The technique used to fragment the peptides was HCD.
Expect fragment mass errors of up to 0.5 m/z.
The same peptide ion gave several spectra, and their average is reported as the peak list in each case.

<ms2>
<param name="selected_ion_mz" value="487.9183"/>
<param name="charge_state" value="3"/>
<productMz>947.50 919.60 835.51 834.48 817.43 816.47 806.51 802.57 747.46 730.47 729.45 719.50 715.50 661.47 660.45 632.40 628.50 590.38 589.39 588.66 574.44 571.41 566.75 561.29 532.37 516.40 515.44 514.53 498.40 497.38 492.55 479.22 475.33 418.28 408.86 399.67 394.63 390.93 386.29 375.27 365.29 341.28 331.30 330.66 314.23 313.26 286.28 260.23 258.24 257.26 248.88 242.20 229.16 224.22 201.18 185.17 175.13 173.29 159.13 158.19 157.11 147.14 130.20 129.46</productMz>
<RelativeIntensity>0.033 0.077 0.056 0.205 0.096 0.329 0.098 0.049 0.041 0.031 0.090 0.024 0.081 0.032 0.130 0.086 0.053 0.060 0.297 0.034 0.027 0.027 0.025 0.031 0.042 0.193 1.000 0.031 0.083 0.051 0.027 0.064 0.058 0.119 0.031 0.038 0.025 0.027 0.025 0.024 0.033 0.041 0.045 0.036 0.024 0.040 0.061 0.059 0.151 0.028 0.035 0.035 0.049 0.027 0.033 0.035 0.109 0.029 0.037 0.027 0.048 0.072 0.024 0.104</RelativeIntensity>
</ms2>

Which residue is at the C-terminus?
R (arginine).

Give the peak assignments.
175.13: y1 +R; 331.30: y3 +GV; 515.44: y5 +PS; 258.24: y5^2+; 628.50: y6 +I; 715.50: y7 +S; 802.57: y8 +S; 532.37: b6; 589.39: b7 +G; 660.45: b8 +A; 747.46: b9 +S; 834.48: b10 +S; 947.50: b11 +I; 257.26: y2-NH3; 313.26: y3-H2O; 497.38: y5-H2O; 498.40: y5-NH3; 341.28: b4-NH3; 571.41: b7-H2O; 729.45: b9-H2O; 816.47: b10-H2O; 632.40: a8; 806.51: a10; 516.40: y5 iso1; 590.38: b7 iso1; 661.47: b8 iso1; 730.47: b9-H2O iso1; 817.43: b10-H2O iso1; 835.51: b10 iso1

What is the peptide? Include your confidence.
  RSGGSSGASSIPSGVR (confidence 0.99)

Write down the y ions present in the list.
y1, y3, y5, y6, y7 and y8.